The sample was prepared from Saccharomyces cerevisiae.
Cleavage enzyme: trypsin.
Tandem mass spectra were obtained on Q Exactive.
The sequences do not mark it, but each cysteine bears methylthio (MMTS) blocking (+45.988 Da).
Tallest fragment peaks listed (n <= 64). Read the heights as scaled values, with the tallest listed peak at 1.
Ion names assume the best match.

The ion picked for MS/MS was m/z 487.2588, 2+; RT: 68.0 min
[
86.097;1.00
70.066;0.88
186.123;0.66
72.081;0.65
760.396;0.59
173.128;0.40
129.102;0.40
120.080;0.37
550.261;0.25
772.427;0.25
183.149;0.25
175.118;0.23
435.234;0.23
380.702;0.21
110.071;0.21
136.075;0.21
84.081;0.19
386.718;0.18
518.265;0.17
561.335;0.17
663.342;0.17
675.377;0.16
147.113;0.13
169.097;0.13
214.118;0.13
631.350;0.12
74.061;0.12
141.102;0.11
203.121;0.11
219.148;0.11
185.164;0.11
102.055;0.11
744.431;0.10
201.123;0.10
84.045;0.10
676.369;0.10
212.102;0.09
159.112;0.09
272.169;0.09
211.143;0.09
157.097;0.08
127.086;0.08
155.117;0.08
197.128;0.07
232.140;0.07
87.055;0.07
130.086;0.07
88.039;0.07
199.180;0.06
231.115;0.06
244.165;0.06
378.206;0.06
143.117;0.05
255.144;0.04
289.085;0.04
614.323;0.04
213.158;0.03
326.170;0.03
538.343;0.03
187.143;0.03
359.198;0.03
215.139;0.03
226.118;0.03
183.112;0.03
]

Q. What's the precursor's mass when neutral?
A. First m/z − 1.00728, then × 2: 972.503 Da.

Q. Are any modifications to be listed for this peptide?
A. No modification to report.

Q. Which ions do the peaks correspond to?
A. 175.118 y1, 272.169 y2, 435.234 y3, 550.261 y4, 663.342 y5, 760.396 y6, 380.702 y6++, 214.118 b2, 255.144 y2-NH3, 87.055 a1, 186.123 a2, 183.149 internal-PI-CO, 197.128 internal-VP, 211.143 internal-PI, 326.170 internal-PID, 70.066 Imm-P, 72.081 Imm-V, 86.097 Imm-L/I, 88.039 Imm-D, 136.075 Imm-Y

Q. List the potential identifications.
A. NVPIDYPR 99%